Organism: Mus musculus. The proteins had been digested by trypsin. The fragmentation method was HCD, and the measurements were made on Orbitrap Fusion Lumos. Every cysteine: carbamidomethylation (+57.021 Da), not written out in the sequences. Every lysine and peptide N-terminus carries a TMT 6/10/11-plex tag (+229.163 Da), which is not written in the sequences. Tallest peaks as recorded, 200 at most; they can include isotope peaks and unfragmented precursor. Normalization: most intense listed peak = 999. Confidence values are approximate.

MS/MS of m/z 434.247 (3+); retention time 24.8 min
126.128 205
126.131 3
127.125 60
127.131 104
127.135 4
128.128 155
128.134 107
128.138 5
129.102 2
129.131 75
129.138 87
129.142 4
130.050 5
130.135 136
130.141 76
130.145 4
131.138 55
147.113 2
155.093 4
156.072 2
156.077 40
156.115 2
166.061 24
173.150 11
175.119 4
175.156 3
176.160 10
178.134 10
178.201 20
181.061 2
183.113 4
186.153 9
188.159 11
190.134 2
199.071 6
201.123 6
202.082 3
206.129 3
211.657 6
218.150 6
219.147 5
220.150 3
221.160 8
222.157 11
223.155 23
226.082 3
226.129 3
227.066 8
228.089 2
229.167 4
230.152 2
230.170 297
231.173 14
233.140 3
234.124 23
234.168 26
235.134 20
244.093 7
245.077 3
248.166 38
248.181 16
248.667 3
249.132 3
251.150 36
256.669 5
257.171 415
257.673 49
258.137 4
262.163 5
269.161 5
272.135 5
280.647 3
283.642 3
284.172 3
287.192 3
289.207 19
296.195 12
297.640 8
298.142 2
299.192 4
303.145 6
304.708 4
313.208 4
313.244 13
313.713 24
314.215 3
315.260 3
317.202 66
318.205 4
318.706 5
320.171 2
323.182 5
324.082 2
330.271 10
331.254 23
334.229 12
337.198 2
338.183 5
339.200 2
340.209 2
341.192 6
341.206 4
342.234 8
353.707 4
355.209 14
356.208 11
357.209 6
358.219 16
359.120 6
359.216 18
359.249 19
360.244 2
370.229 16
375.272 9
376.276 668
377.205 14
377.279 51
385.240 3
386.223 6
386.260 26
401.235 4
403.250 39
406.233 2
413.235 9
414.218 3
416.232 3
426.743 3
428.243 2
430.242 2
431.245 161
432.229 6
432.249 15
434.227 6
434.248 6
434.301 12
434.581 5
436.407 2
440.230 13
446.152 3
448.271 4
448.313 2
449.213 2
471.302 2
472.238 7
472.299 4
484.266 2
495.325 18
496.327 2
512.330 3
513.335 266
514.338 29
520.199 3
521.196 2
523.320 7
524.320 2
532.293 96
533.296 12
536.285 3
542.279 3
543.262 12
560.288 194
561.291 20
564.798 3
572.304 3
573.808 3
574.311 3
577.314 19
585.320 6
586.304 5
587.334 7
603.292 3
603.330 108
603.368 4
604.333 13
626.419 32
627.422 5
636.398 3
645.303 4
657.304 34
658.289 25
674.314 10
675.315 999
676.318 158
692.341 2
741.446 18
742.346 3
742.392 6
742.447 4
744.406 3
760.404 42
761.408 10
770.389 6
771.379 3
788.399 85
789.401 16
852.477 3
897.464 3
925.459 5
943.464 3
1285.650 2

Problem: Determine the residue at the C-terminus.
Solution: Lysine, symbol K.

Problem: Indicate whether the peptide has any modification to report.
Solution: Modifications to report: none.

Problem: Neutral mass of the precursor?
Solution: (m/z − 1.00728) × 3 = 1299.719 Da.

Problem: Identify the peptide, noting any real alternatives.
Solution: SNEDLHK, 99%

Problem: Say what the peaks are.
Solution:
- y1, 376.276
- y2, 513.335
- y2 2+, 257.171
- y3, 626.419
- y3 2+, 313.713
- y4, 741.446
- b1, 317.202
- b2, 431.245
- b3, 560.288
- b4, 675.315
- b5, 788.399
- b6, 925.459
- y1-NH3, 359.249
- y2-H2O, 495.325
- y5-H2O, 852.477
- y5-H2O 2+, 426.743
- b2-H2O, 413.235
- b2-NH3, 414.218
- b3-H2O, 542.279
- b3-NH3, 543.262
- b4-H2O, 657.304
- b4-NH3, 658.289
- b5-H2O, 770.389
- b5-NH3, 771.379
- a1, 289.207
- a2, 403.250
- a3, 532.293
- a5, 760.404
- a6, 897.464
- p-H2O 3+, 428.243
- p 3+, 434.248
- int. LH-CO, 223.155
- int. NE-H2O, 226.082
- int. ED-H2O, 227.066
- int. NE, 244.093
- int. ED, 245.077
- int. LH, 251.150
- int. NED, 359.120
- tag ion, 230.170
- reporter, 126.128
- reporter, 126.131
- reporter, 127.125
- reporter, 127.131
- reporter, 127.135
- reporter, 128.128
- reporter, 128.134
- reporter, 128.138
- reporter, 129.131
- reporter, 129.138
- reporter, 129.142
- reporter, 130.135
- reporter, 130.141
- reporter, 130.145
- reporter, 131.138
- tag ion iso1, 231.173
- y2 2+ iso1, 257.673
- y3 2+ iso1, 314.215
- b1 iso1, 318.205
- y1 iso1, 377.279
- b2 iso1, 432.249
- p 3+ iso1, 434.581
- y2-H2O iso1, 496.327
- y2 iso1, 514.338
- a3 iso1, 533.296
- b3 iso1, 561.291
- y3 iso1, 627.422
- b4 iso1, 676.318
- y4 iso1, 742.447
- a5 iso1, 761.408
- b5 iso1, 789.401

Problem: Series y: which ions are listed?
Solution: y1, y2, y3 and y4.

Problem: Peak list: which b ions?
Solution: b1, b2, b3, b4, b5 and b6.

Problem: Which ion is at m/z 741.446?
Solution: m/z 741.446 is labelled y4, which refers to the last 4 residues (DLHK), charge 1+.

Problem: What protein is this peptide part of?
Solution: Large ribosomal subunit protein uL29m (Mrpl47, Q8K2Y7), residues 96 to 102.